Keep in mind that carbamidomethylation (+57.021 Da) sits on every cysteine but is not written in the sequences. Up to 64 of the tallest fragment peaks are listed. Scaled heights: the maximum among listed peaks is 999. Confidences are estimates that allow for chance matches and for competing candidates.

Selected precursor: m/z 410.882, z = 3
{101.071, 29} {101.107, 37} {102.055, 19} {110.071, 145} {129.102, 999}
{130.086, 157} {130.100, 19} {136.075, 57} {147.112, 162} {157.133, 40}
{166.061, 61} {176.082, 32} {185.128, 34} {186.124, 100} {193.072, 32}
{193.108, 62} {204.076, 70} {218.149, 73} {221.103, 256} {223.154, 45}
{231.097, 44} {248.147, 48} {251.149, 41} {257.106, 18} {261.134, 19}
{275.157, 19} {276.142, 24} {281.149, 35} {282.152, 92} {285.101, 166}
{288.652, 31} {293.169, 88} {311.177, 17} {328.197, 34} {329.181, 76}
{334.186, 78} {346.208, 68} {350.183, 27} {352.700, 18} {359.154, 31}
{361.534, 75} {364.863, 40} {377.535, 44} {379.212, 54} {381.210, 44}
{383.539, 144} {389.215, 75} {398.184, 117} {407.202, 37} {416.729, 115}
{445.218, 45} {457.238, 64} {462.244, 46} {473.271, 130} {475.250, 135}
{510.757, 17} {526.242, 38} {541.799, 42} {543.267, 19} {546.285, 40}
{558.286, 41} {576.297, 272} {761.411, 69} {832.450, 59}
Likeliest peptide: TEPAAGKETGAAK
Conf.: high
Formula: C51H87N15O20; Calculated monoisotopic mass: 1229.6252 Da; Intensity explained: 47%; Bond coverage: 8 of 12; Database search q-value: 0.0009; Neutral mass: 1229.624 Da; Residues whose order the peaks leave open: T1-E2, P3-A4, E8-T9, G10-A11
Assignments: y1 147.112, y2 218.149, y4 346.208, y6 576.297, y6 2+ 288.652, y7 2+ 352.700, y8 761.411, y8 2+ 381.210, y9 832.450, y9 2+ 416.729, y11 3+ 334.186, b2 231.097, y1-H2O 129.102, y1-NH3 130.086, y4-H2O 328.197, y4-NH3 329.181, y6-H2O 558.286, internal ETGA 359.154, Imm-K 101.107, Imm-E 102.055

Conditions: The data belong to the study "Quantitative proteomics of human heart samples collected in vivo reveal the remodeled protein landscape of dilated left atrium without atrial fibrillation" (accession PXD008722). The analysed material came from Homo sapiens. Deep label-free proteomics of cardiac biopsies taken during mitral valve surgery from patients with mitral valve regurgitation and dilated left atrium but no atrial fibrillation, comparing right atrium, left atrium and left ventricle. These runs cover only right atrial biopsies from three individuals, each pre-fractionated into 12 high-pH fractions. Conditions of this sample: material: right atrium biopsy; clinical group: mitral valve regurgitation; fraction: 11. Digestion enzyme: trypsin. Setup: Q Exactive, HCD.